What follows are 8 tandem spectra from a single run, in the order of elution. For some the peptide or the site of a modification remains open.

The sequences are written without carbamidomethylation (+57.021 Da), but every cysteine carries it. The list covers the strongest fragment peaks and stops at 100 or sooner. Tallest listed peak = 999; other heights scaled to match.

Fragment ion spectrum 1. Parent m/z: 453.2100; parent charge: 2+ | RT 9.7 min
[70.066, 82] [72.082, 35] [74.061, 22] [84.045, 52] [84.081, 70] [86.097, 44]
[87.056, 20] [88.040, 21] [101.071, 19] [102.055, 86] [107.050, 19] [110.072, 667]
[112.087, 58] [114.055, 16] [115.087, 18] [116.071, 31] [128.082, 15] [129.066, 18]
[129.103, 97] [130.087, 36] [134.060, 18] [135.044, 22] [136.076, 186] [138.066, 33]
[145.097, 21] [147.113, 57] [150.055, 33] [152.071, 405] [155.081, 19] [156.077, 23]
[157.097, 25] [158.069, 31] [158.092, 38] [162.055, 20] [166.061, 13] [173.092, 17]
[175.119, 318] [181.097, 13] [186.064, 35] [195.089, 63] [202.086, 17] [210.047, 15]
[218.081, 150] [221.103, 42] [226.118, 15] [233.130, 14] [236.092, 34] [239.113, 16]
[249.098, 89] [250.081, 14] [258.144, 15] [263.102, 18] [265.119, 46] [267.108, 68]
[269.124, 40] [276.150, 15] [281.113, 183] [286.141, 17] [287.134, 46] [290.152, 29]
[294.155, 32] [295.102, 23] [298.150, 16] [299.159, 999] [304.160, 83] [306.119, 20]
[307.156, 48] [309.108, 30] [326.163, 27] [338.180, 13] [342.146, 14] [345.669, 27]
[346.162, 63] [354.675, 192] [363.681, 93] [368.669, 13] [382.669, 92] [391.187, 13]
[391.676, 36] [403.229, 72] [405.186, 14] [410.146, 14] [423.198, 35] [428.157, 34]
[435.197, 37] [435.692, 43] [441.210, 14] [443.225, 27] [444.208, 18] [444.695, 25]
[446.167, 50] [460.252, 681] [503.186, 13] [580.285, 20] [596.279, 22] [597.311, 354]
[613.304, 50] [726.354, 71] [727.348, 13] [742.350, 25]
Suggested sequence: unknown

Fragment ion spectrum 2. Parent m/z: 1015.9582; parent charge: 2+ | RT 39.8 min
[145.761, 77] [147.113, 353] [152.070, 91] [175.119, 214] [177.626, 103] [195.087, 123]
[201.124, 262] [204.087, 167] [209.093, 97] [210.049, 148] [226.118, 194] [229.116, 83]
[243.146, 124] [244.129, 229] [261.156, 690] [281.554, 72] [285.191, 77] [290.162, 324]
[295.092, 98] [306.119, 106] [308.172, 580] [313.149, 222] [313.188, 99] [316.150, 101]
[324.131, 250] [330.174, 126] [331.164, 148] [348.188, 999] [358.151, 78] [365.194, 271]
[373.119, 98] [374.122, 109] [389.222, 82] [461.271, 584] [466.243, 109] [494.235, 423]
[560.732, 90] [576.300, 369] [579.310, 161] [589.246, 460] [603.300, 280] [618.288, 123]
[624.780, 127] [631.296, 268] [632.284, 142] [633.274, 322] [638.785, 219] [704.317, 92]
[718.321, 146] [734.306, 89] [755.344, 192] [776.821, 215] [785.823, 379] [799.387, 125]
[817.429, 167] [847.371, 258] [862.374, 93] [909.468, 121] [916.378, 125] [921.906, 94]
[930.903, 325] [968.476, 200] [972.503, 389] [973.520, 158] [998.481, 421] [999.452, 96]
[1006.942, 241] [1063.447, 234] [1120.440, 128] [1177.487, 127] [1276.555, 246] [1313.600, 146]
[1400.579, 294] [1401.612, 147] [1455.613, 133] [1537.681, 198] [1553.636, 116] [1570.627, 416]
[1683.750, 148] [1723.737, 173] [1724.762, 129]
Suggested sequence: no confident match

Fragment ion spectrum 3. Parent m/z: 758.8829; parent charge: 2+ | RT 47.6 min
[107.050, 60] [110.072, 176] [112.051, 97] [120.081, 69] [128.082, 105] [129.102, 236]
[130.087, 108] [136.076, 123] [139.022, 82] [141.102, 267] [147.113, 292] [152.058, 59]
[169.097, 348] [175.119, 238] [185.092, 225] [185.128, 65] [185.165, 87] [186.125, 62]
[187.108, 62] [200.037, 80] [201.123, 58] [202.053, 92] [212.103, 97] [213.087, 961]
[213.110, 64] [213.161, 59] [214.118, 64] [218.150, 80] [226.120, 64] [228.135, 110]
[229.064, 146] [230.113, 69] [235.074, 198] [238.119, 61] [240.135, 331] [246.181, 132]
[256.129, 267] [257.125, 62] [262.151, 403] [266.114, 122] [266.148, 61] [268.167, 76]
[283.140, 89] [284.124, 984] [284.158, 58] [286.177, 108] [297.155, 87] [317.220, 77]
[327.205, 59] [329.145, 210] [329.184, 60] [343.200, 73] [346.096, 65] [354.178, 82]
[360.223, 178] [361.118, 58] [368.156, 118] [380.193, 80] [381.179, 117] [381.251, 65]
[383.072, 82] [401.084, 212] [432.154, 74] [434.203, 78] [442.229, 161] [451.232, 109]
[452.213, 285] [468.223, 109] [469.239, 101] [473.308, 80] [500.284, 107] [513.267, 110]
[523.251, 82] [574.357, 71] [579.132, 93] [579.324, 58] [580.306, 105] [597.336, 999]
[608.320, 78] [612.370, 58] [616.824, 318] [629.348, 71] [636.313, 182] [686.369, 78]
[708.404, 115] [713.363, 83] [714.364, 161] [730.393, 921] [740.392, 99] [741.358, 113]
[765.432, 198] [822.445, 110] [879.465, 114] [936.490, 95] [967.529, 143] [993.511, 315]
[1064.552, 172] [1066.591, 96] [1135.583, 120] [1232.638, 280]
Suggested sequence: M(+15.99)SGSAVSTAPDHLVK picked at isotope +1, 80%
Assignments:
  110.072 Imm-H
  129.102 y1-H2O
  130.087 y1-NH3
  147.113 y1
  235.074 b2
  246.181 y2
  361.118 b4-H2O
  432.154 b5-H2O
  708.404 y6
  967.529 y9
  1066.591 y10

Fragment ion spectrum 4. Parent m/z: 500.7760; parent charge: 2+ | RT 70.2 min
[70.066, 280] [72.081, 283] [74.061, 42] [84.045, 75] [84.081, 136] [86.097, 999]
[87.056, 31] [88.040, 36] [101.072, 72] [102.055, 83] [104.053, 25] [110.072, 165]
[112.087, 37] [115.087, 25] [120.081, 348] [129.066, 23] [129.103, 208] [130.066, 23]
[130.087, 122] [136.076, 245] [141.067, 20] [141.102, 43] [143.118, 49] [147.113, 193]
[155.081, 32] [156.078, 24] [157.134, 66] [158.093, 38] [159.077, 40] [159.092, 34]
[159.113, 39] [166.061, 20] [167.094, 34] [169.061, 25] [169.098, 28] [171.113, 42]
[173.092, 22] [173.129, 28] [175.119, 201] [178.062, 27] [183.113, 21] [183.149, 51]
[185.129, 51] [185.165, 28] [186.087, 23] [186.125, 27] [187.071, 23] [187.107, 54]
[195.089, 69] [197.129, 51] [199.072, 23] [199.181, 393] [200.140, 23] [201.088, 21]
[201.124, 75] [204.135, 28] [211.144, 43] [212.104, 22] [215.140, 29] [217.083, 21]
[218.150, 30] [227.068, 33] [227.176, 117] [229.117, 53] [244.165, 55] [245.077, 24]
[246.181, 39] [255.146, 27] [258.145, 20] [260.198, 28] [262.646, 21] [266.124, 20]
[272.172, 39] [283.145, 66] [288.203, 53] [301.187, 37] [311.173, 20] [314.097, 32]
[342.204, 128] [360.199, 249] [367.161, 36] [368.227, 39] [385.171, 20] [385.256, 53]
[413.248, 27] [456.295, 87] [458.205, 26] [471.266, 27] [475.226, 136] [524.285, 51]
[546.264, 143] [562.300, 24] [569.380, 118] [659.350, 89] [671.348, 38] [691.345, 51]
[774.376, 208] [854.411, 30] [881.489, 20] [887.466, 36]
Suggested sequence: LLDLAN(+0.98)GQR, 99%
Assignments:
  84.045 Imm-Q-NH3
  86.097 Imm-L/I
  88.040 Imm-D
  101.072 Imm-Q
  112.087 Imm-R-NH3
  158.093 y1-NH3
  175.119 y1
  199.181 a2
  227.176 b2
  342.204 b3
  360.199 y3
  458.205 y4-NH3
  475.226 y4
  546.264 y5
  659.350 y6
  774.376 y7
  887.466 y8

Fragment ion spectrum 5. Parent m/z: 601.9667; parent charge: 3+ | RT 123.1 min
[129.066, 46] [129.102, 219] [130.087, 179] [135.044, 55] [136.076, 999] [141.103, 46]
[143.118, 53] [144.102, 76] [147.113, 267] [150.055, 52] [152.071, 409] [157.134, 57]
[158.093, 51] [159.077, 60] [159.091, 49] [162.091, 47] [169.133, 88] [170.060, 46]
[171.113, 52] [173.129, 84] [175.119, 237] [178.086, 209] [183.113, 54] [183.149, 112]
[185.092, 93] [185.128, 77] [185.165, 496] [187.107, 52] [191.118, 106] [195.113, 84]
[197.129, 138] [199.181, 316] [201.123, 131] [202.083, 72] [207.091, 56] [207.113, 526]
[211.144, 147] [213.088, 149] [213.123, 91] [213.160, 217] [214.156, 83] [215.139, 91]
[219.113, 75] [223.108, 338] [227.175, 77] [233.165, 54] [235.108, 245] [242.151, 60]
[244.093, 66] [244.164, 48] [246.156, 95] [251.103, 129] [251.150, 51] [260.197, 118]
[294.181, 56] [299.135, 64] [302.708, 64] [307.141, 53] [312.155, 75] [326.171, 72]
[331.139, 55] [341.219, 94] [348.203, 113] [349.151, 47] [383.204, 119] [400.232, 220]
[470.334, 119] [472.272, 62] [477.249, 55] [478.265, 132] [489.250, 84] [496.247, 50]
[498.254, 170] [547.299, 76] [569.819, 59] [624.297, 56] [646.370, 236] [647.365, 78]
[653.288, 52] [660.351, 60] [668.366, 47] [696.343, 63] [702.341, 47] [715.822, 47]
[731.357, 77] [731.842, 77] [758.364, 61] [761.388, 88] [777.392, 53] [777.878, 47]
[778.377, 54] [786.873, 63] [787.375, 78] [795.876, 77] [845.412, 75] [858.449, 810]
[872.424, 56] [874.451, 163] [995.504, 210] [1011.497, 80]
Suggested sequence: unknown

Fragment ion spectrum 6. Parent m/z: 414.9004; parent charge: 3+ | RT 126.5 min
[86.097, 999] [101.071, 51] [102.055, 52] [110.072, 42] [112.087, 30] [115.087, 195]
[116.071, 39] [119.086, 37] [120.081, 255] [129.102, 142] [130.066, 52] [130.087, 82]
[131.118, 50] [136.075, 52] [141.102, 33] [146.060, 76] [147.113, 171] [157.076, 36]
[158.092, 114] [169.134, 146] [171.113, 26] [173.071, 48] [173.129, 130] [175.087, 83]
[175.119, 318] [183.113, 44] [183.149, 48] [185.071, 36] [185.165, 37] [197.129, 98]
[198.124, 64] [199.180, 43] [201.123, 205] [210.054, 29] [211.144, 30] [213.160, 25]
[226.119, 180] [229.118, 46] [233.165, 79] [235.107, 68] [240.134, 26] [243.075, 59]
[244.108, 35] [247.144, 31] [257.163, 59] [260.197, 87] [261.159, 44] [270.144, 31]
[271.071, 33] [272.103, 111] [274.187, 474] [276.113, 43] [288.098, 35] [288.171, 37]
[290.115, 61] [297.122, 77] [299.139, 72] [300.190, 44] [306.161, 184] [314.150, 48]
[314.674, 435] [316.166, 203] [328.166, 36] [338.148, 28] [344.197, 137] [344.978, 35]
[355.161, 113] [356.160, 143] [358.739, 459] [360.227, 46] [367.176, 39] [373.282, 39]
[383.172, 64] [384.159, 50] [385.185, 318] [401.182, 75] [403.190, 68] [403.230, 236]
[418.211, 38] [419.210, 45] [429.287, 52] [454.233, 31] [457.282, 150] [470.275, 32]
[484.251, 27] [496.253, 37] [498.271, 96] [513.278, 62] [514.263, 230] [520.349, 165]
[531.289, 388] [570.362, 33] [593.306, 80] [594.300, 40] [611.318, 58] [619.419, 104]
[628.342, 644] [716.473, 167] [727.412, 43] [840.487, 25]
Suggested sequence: LW(+15.99)SLVPQEVR, 70%
Assignments:
  86.097 Imm-L/I
  101.071 Imm-Q
  102.055 Imm-E
  112.087 Imm-R-NH3
  158.092 y1-NH3
  169.134 int. VP-CO
  173.129 int. SL-CO
  175.119 y1
  183.113 int. SL-H2O
  185.165 int. LV-CO
  197.129 int. VP
  198.124 int. PQ-CO
  201.123 int. SL
  213.160 int. LV
  226.119 int. PQ
  229.118 int. EV
  257.163 y2-NH3
  272.103 int. W(+15.99)S-H2O
  274.187 y2
  288.171 a2
  290.115 int. W(+15.99)S
  300.190 int. SLV
  306.161 y5-NH3++
  314.674 y5++
  316.166 b2
  355.161 int. PQE
  385.185 b3-H2O
  403.230 y3
  454.233 int. VPQE
  498.271 b4-H2O
  513.278 y4-H2O
  514.263 y4-NH3
  531.289 y4
  611.318 y5-NH3
  628.342 y5
  727.412 y6
  840.487 y7

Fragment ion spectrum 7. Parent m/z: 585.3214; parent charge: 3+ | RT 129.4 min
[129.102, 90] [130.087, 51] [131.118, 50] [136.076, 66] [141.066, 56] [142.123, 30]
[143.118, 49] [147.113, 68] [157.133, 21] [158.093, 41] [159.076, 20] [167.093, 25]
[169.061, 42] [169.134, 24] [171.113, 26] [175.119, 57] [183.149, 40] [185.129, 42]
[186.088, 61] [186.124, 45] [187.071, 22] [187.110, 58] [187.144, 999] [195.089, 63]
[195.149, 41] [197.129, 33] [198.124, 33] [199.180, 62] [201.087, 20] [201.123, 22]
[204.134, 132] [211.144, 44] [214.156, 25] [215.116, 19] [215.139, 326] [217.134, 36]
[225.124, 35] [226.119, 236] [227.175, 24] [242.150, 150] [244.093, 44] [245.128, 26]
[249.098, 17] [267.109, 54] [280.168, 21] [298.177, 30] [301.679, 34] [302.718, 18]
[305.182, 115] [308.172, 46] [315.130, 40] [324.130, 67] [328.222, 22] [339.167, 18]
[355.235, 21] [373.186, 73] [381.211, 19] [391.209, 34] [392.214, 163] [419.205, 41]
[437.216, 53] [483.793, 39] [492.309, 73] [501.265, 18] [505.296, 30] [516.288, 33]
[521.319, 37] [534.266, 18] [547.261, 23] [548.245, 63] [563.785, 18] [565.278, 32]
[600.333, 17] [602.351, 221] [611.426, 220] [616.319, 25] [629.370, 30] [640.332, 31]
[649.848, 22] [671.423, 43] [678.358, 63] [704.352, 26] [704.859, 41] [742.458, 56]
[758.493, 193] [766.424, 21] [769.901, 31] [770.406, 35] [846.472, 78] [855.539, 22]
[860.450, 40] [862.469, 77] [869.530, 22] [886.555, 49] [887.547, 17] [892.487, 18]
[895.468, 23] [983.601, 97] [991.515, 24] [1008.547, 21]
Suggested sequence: TLIQLGHEP(+15.99)FPLSTGK, 70%
Assignments:
  129.102 y1-H2O
  130.087 y1-NH3
  141.066 int. TG-H2O
  143.118 int. LG-CO
  147.113 y1
  159.076 int. TG
  167.093 int. GH-CO
  171.113 int. LG
  183.149 int. PL-CO
  186.124 y2-H2O
  187.110 y2-NH3
  187.144 a2
  195.089 int. GH
  197.129 b2-H2O
  199.180 int. LI-CO
  201.123 int. LS
  204.134 y2
  211.144 int. PL
  214.156 int. IQ-CO
  215.139 b2
  217.134 int. FP-CO
  227.175 int. LI
  242.150 int. IQ
  245.128 int. FP
  249.098 int. HE-H2O
  267.109 int. HE
  280.168 int. PLS-H2O
  298.177 int. PLS
  301.679 y6++
  305.182 y3
  308.172 int. LGH
  324.130 int. GHE
  328.222 b3
  355.235 int. LIQ
  392.214 y4
  437.216 int. LGHE
  505.296 y5
  602.351 y6
  649.848 y12++
  704.859 y13-H2O++
  770.406 y14++
  862.469 y8
  892.487 b8
  991.515 y9

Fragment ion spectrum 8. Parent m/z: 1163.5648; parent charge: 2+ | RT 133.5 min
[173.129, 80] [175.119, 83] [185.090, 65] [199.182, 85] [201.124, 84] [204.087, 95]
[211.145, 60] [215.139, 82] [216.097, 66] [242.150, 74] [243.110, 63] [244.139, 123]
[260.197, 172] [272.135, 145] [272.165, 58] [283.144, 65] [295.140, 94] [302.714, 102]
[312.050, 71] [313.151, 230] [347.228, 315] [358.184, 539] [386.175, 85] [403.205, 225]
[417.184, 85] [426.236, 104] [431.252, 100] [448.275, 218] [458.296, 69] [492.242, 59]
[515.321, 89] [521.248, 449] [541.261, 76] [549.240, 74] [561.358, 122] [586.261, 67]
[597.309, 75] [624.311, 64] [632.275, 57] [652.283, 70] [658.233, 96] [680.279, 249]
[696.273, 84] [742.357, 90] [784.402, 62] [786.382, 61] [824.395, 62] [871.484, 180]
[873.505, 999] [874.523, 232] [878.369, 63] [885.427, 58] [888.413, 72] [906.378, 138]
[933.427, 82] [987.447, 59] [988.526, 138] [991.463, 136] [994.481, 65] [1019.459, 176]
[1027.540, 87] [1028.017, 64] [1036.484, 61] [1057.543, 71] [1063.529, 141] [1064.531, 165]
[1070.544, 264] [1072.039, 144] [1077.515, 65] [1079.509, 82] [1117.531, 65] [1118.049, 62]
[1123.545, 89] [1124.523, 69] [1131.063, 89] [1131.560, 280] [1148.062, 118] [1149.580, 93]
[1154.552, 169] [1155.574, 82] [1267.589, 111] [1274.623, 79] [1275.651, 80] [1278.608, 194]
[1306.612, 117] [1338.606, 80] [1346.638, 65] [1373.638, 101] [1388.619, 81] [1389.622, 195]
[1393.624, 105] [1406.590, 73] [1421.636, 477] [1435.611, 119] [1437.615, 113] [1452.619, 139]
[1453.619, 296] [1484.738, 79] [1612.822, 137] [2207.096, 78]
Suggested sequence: RDNYM(+15.99)P(+15.99)EISTVDPSQLTSIK, 65%
Assignments:
  244.139 a2
  260.197 y2
  272.135 b2
  295.140 int. PSQ-H2O
  313.151 int. PSQ
  347.228 y3
  358.184 a3
  386.175 b3
  426.236 int. PSQL
  431.252 y4-NH3
  448.275 y4
  521.248 a4
  549.240 b4
  561.358 y5
  632.275 b5-CH4SO
  696.273 b5
  873.505 y8
  987.447 b8-CH4SO
  988.526 y9
  1131.560 precursor-CH4SO++
  1154.552 precursor-H2O++
  1338.606 b11
  1389.622 b12-CH4SO
  1435.611 b12-H2O
  1453.619 b12
  1612.822 y15-H2O

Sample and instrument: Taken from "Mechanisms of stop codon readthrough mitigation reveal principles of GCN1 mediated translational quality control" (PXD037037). Species in the dataset: Caenorhabditis elegans and Homo sapiens. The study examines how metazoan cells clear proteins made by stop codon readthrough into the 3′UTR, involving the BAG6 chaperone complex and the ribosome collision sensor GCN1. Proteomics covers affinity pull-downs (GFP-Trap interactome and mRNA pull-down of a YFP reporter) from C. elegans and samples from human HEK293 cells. Digested with trypsin. Setup: Q Exactive HF, HCD.